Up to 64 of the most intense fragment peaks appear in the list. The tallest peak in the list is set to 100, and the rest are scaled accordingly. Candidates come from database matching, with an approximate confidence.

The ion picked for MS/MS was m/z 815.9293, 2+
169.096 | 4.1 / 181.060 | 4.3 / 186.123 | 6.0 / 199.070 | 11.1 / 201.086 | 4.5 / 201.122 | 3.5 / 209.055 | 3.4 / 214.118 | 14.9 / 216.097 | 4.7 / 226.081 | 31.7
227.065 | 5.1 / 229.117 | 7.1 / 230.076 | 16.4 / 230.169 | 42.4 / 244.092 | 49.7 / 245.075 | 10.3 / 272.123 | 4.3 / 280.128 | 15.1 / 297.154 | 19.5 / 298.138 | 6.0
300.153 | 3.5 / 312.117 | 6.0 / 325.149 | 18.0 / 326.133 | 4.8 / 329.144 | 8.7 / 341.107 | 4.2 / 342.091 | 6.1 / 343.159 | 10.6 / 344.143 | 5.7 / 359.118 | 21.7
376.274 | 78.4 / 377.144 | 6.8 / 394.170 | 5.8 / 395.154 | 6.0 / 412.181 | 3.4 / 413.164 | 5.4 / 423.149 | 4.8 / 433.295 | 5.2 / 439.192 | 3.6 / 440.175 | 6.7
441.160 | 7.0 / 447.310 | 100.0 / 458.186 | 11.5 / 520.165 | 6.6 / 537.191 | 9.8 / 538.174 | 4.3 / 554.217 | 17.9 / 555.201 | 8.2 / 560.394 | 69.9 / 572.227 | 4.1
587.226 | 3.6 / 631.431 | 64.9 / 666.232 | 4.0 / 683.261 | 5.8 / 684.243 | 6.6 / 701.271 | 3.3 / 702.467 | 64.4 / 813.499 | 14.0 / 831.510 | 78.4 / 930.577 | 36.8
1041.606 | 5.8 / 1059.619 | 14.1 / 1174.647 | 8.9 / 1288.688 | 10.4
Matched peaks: y(1) = 376.274 | y(2) = 447.310 | y(3) = 560.394 | y(4) = 631.431 | y(5) = 702.467 | y(6) = 831.510 | y(7) = 930.577 | y(8) = 1059.619 | y(9) = 1174.647 | y(10) = 1288.688 | b(2) = 244.092 | b(3) = 343.159 | b(5) = 572.227 | b(6) = 701.271 | y(6)-H2O = 813.499 | y(8)-H2O = 1041.606 | b(2)-H2O = 226.081 | b(2)-NH3 = 227.065 | b(3)-H2O = 325.149 | b(3)-NH3 = 326.133 | b(4)-H2O = 439.192 | b(4)-NH3 = 440.175 | b(5)-H2O = 554.217 | b(5)-NH3 = 555.201 | b(6)-H2O = 683.261 | b(6)-NH3 = 684.243 | a(2) = 216.097 | int NV-CO = 186.123 | int EA = 201.086 | int EV-CO = 201.122 | int NV = 214.118 | int EV = 229.117 | int ND = 230.076 | int DE = 245.075 | int EAA = 272.123 | int VEA = 300.153 | int VND = 329.144 | int NDE-H2O = 341.107 | int DEV = 344.143 | int NDE = 359.118 | int VNDE = 458.186 | intact tag = 230.169
Shortlist: {"ENVNDEVEAALAK[TMT6plex]": 0.99}
PTMs: a TMT 6/10/11-plex tag on K13; Elemental formula: C66[13C]4H116N17[15N]O26; Share of listed intensity explained: 86%; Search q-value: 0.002; From protein: Tektin (CHLREDRAFT_24358, A8J8F6); Protein positions: 350-362; Organism: Chlamydomonas reinhardtii

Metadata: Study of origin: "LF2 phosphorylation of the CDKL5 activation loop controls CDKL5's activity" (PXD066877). The sample derives from Chlamydomonas reinhardtii. The sample: method: TMT 6-plex, Q Exactive Plus. Enzymatic digestion was performed using trypsin. Spectra were acquired by HCD fragmentation.